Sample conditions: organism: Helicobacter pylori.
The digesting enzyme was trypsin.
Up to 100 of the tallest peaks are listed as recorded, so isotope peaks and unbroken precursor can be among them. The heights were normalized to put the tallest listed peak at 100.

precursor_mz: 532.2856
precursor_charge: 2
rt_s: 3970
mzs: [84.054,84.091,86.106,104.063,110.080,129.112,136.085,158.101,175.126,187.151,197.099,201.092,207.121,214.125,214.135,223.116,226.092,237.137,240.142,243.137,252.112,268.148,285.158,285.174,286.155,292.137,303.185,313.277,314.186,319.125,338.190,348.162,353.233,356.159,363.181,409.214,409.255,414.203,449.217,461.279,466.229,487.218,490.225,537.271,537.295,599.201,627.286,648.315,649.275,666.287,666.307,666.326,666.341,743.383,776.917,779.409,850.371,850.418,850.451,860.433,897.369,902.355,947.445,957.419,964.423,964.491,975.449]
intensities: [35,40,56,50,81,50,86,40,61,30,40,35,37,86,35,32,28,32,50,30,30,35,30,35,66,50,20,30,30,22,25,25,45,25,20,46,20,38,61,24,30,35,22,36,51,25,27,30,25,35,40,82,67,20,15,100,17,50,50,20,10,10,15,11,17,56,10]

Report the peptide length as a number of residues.
It has 9 residues.

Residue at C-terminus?
Arginine [R].

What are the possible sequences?
#1 VNALEAYQR	very strong, 99%

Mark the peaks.
285.158 b3, 286.155 y2-NH3, 303.185 y2, 449.217 y3-NH3, 648.315 y5-H2O, 666.326 y5, 743.383 b7-H2O, 779.409 y6, 850.451 y7, 964.491 y8